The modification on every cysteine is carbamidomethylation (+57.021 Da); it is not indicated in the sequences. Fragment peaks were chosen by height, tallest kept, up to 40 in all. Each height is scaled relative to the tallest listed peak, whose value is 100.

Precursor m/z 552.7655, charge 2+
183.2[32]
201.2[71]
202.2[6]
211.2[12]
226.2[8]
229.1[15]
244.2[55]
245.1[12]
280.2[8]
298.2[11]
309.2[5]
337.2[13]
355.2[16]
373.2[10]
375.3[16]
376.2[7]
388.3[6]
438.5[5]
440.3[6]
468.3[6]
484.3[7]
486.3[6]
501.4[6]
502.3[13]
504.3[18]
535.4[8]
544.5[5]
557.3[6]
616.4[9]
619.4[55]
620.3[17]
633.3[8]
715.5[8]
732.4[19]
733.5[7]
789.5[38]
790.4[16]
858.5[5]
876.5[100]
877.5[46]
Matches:
- EVSGLDEMPK (0.99)
PTMs: none; Chemical formula: C46H77N11O18S; Share of listed intensity explained: 76%; Bond coverage: 7 of 9
Explained peaks:
mz,ion
244.2,y2
375.3,y3
504.3,y4
619.4,y5
732.4,y6
789.5,y7
876.5,y8
229.1,b2
373.2,b4
226.2,y2-H2O
858.5,y8-H2O
211.2,b2-H2O
298.2,b3-H2O
355.2,b4-H2O
468.3,b5-H2O
201.2,a2
620.3,y5 isotope
733.5,y6 isotope
790.4,y7 isotope
877.5,y8 isotope

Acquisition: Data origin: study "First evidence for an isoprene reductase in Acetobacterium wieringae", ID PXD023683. Protease used: trypsin. The spectra come from Orbitrap Fusion Lumos, and fragmentation was by HCD. Fragment masses are of low resolution, good to about 0.5 m/z.